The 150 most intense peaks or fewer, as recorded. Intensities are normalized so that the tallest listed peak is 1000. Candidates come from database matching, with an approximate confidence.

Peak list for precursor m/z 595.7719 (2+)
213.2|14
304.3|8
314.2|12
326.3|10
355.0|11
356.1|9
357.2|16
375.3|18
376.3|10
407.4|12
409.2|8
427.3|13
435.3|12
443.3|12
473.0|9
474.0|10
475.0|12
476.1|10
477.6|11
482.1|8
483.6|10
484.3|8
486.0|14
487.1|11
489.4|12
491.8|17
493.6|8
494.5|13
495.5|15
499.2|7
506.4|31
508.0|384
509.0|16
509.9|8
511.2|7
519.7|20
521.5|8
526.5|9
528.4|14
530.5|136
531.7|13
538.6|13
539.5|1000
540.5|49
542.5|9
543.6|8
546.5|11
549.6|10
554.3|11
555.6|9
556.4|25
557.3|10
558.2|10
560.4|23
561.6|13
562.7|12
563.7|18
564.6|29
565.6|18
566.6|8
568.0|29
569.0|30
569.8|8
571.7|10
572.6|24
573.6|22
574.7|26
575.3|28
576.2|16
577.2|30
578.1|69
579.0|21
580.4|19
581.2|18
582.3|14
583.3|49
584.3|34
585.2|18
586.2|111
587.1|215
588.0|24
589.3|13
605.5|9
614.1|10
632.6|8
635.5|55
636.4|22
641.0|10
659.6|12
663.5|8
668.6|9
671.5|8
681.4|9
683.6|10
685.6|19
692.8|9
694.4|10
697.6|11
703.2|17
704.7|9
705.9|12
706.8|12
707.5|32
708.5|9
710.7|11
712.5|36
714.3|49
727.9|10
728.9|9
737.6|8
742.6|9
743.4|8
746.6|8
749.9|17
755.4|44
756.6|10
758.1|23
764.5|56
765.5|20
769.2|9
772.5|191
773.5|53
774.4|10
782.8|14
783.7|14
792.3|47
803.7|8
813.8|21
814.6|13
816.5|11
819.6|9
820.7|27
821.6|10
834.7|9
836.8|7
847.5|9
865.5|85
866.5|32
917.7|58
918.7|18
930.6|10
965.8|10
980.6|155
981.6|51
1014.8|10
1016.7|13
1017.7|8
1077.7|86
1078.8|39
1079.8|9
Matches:
#1 IPDTEEMAER (0.99)
Theoretical neutral mass: 1189.5285 Da | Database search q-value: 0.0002 | Observed mass: 1189.529 Da | Residues whose order the peaks leave open: M7-R10
What each peak is:
| m/z | ion |
|---|---|
| 506.4 | y4 |
| 530.5 | y9-H2O++ |
| 539.5 | y9++ |
| 556.4 | b5 |
| 557.3 | b5 13C |
| 587.1 | parent-H2O++ |
| 635.5 | y5 |
| 636.4 | y5 13C |
| 764.5 | y6 |
| 765.5 | y6 13C |
| 865.5 | y7 |
| 866.5 | y7 13C |
| 980.6 | y8 |
| 981.6 | y8 13C |
| 1077.7 | y9 |
| 1078.8 | y9 13C |

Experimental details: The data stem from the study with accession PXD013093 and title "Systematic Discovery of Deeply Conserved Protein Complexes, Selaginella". Sample: Selaginella moellendorffii. Recorded for this sample: run type: fraction series; material: green tissue; extract: native protein extract, size exclusion chromatography; fraction: SEC fraction 23. The digestion used trypsin. Tandem mass spectra were obtained on Orbitrap Fusion Lumos. Fragment masses are of low resolution, good to about 0.5 m/z.